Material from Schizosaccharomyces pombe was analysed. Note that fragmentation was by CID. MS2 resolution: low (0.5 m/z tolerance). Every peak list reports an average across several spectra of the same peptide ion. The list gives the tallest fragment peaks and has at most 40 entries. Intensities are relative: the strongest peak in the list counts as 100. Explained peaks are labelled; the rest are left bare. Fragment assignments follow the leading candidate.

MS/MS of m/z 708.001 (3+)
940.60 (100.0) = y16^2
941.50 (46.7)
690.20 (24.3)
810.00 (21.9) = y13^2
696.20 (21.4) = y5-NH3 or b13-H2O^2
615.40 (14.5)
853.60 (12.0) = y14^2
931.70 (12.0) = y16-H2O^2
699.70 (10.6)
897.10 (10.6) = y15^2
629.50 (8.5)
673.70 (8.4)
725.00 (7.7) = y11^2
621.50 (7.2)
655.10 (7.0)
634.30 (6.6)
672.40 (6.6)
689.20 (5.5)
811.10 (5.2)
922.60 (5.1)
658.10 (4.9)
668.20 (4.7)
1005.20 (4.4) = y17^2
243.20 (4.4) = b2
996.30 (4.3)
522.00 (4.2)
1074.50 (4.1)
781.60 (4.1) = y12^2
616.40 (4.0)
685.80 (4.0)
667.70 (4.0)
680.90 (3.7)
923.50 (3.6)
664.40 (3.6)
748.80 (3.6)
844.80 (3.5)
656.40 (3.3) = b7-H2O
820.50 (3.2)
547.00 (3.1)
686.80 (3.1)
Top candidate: LESSSGLNYESEIHQC(cam)IR (confident)
Modified residues: carbamidomethylation on C16
Formula: C88H140N26O33S
Intensity explained: 48%